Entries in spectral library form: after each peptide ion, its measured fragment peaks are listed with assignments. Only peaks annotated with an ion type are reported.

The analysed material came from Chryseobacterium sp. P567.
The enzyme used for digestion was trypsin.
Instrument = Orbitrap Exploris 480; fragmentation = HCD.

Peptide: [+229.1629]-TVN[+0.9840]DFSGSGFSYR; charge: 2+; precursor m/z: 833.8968
120.081   23 [immonium F]
136.075   9 [immonium Y]
158.092   7 [y1-NH3]
175.119   37 [y1]
223.107   8 [internal-SY-CO]
230.170   100 [whole tag]
251.102   6 [internal-SY]
303.223   20 [a1]
321.155   13 [y2-NH3]
331.218   50 [b1]
338.182   5 [y2]
402.290   12 [a2]
408.185   11 [y3-NH3]
412.274   5 [b2-H2O]
425.213   5 [y3]
430.286   33 [b2]
545.313   75 [b3]
572.284   3 [y4]
660.275   3 [y12-NH3^2+]
660.339   39 [b4]
716.332   5 [y6]
773.355   9 [y7]
807.404   8 [b5]
824.883   16 [prec-H2O^2+]
860.384   7 [y8]
894.436   5 [b6]
951.456   5 [b7]
1007.456   75 [y9]
1038.483   8 [b8]
1095.508   11 [b9]
1104.461   6 [y10-H2O]
1122.484   94 [y10]
1219.494   9 [y11-H2O]
1220.474   7 [y11-NH3]
1237.510   58 [y11]
1242.569   9 [b10]
1311.600   5 [b11-H2O]
1329.597   7 [b11]
1336.580   22 [y12]
ID confidence: very strong